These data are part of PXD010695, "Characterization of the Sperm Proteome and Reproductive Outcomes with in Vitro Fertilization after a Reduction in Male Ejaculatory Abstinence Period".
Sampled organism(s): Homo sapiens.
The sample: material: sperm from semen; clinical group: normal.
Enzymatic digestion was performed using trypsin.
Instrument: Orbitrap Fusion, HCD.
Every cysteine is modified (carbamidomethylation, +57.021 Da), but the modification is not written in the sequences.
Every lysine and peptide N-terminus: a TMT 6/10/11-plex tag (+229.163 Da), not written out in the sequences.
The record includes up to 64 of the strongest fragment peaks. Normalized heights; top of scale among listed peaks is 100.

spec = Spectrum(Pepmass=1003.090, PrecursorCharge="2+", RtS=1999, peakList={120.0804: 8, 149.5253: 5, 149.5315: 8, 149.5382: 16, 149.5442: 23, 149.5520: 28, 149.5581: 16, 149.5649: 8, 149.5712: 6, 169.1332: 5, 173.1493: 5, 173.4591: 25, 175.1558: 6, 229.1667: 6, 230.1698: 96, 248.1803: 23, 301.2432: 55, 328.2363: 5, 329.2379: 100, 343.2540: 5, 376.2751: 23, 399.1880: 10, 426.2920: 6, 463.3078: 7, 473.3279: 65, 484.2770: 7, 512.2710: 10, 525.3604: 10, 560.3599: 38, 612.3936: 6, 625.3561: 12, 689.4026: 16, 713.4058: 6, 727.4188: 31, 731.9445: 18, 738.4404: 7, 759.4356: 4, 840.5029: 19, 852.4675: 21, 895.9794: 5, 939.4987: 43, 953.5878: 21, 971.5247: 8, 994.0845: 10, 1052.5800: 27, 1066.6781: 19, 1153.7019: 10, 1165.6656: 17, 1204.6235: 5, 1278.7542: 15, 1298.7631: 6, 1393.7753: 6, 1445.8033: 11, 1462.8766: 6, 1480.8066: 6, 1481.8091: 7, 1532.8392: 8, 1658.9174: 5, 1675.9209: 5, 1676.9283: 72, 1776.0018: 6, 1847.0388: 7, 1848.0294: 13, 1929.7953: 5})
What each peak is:
376.2751 → y1
473.3279 → y2
560.3599 → y3
689.4026 → y4
852.4675 → y5
939.4987 → y6
1052.5800 → y7
1165.6656 → y8
1278.7542 → y9
1393.7753 → y10
1480.8066 → y11
1676.9283 → y13
329.2379 → b1
426.2920 → b2
525.3604 → b3
612.3936 → b4
727.4188 → b5
840.5029 → b6
953.5878 → b7
1066.6781 → b8
1153.7019 → b9
1445.8033 → b11
1532.8392 → b12
1658.9174 → y13-H2O
1298.7631 → b10-H2O
301.2432 → a1
994.0845 → p-H2O++
399.1880 → int PVSD
512.2710 → int PVSDL
625.3561 → int PVSDLL
230.1698 → cleaved tag
1481.8091 → y11 13C
First choice: VPVSDLLLSYESPK (0.99)
Monoisotopic mass: 2004.1549 Da | Cleavages seen: 13 of 13 | Source protein: Tubulin-specific chaperone E (TBCE, Q15813) | Position in protein: 484-497